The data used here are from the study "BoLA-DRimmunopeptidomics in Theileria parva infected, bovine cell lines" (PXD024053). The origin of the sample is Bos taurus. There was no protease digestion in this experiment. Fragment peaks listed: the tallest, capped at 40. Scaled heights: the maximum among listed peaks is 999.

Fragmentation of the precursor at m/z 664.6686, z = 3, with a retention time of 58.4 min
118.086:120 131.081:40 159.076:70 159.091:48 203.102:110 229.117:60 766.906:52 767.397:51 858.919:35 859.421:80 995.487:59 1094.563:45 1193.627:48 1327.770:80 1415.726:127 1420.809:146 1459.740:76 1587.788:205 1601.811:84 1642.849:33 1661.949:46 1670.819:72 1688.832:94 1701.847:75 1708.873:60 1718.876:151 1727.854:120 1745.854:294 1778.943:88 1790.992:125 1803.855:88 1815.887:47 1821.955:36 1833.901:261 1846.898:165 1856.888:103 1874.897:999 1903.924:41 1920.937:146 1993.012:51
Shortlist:
* ASDWALTHLVVHEQTGEV (confidence 0.99)
Elemental formula: C88H134N24O29 | Calculated mass: 1990.9749 Da | Organism: Bos taurus | Neutral mass: 1990.984 Da | Order not fixed by the main ion series: A5-L9, H12-E13
Explained peaks:
118.086 120 y1
131.081 40 a2
159.076 70 b2
159.091 48 imm W
203.102 110 unassigned
229.117 60 y2-H2O
766.906 52 y14 2+
767.397 51 unassigned
858.919 35 unassigned
859.421 80 unassigned
995.487 59 b9
1094.563 45 b10
1193.627 48 b11
1327.770 80 unassigned
1415.726 127 unassigned
1420.809 146 unassigned
1459.740 76 b13
1587.788 205 b14
1601.811 84 unassigned
1642.849 33 unassigned
1661.949 46 unassigned
1670.819 72 b15-H2O
1688.832 94 b15
1701.847 75 y15-NH3
1708.873 60 unassigned
1718.876 151 y15
1727.854 120 b16-H2O
1745.854 294 b16
1778.943 88 unassigned
1790.992 125 unassigned
1803.855 88 unassigned
1815.887 47 y16-H2O
1821.955 36 unassigned
1833.901 261 y16
1846.898 165 a17
1856.888 103 b17-H2O
1874.897 999 b17
1903.924 41 y17-NH3
1920.937 146 y17
1993.012 51 unassigned